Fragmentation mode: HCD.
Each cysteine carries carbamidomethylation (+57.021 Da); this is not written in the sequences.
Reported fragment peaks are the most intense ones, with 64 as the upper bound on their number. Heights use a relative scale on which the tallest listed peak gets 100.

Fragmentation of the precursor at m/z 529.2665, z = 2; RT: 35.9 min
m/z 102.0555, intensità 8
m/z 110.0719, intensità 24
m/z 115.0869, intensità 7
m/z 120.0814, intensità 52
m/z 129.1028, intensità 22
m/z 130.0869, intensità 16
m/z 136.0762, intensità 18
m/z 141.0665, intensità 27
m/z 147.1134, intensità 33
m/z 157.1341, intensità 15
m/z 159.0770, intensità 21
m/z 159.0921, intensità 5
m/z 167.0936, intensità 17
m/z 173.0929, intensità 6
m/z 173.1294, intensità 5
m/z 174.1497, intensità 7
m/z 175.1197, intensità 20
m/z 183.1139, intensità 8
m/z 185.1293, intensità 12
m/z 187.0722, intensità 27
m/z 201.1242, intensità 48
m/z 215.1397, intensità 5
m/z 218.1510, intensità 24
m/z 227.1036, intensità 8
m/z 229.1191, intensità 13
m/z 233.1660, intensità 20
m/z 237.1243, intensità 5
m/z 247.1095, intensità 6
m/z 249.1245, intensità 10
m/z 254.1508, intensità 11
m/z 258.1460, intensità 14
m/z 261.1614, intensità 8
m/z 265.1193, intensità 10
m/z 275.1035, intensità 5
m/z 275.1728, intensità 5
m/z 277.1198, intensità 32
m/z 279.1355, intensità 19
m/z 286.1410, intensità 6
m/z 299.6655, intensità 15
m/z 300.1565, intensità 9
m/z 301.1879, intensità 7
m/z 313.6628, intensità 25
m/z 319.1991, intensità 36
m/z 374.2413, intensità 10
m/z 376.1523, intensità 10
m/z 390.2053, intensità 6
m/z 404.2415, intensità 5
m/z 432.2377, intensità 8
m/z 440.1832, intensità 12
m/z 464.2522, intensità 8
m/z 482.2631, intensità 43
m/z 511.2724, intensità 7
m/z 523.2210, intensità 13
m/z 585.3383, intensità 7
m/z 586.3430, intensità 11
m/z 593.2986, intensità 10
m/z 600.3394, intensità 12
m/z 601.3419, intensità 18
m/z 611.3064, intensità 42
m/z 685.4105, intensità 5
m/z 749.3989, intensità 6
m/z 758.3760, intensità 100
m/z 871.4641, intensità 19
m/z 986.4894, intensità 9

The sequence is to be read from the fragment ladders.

For precursor m/z 529.2665 and charge 2+: neutral mass 1056.518 Da.

y series, read from the C-terminus, starting from water plus a proton (19.018):
y1 147.1134: +128.0956 = K
y2 218.1510: +71.0376 = A
y3 319.1991: +101.0481 = T
y4 482.2631: +163.0640 = Y
y5 611.3064: +129.0433 = E
y6 758.3760: +147.0696 = F
y7 871.4641: +113.0881 = L/I
y8 986.4894: +115.0253 = D
Step from the last y ion to MH+: 71.04 = A

Series: b; read from: N-terminus; start: a proton (1.007):
b(n) 187.0722: +186.0649 = maybe W, or A + D, or E + G; order not shown
b(n) 300.1565: +113.0843 = L/I

The peptide matched here is ADIFEYTAK; its mass is calculated as 1056.513 Da. The ladders do not distinguish L from I.

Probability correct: 99%
Peak labels: Imm-E = 102.06; Imm-F = 120.08; y1-H2O = 129.10; y1-NH3 = 130.09; Imm-Y = 136.08; y1 = 147.11; a2 = 159.08; internal TA = 173.09; b2 = 187.07; y2-NH3 = 201.12; y2 = 218.15; internal DI = 229.12; internal IF-CO = 233.17; internal YT-CO = 237.12; internal YT-H2O = 247.11; internal FE-CO = 249.12; internal IF = 261.16; internal YT = 265.12; internal FE = 277.12; b3 = 300.16; y3-H2O = 301.19; y3 = 319.20; internal IFE = 390.21; internal FEY = 440.18; y4-H2O = 464.25; y4 = 482.26; y5-H2O = 593.30; y5 = 611.31; y6 = 758.38; y7 = 871.46; y8 = 986.49